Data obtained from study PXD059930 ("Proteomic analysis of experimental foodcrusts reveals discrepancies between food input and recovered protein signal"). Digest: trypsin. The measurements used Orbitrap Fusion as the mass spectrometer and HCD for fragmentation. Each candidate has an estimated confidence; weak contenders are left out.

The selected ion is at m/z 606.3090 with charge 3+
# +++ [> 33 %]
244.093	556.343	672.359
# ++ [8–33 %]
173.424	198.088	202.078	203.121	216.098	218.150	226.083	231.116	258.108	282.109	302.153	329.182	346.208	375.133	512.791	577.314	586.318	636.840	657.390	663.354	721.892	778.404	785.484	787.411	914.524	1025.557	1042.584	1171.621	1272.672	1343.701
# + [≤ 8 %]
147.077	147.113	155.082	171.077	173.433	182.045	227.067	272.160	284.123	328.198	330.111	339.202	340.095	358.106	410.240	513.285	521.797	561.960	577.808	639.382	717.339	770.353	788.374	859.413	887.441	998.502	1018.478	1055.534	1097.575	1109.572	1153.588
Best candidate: DQMVATEQEKTPLQAK 0.99
PTMs: none | Molecular formula: C76H129N21O28S | Theoretical neutral mass: 1815.9037 Da | Error: +0.8 ppm | Matched intensity: 82% | Backbone bonds with an ion: 13 of 15 | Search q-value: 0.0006 | Protein match: Calcium-transporting ATPase (atp2a1l, A0A1S3NFL1) | Protein's organism: Salmo salar | Stretches of unproven order: D1-Q2, P12-L13
Interpreted peaks:
147.113  y1
203.121  internal MV-CO
216.098  a2
218.150  y2
226.083  b2-H2O
227.067  b2-NH3
231.116  internal MV
244.093  b2
258.108  internal EQ
272.160  internal VAT
302.153  internal MVA
328.198  y3-H2O
329.182  y3-NH3
339.202  internal PLQ
346.208  y3
358.106  b3-NH3
375.133  b3
410.240  internal PLQA
512.791  y9-H2O++
513.285  y9-NH3++
521.797  y9++
556.343  y5
577.314  y10-H2O++
577.808  y10-NH3++
586.318  y10++
636.840  y11++
639.382  y6-H2O
657.390  y6
663.354  y12-H2O++
672.359  y12++
721.892  y13++
778.404  y14-H2O++
785.484  y7
787.411  y14++
914.524  y8
1025.557  y9-NH3
1042.584  y9
1171.621  y10
1272.672  y11
1343.701  y12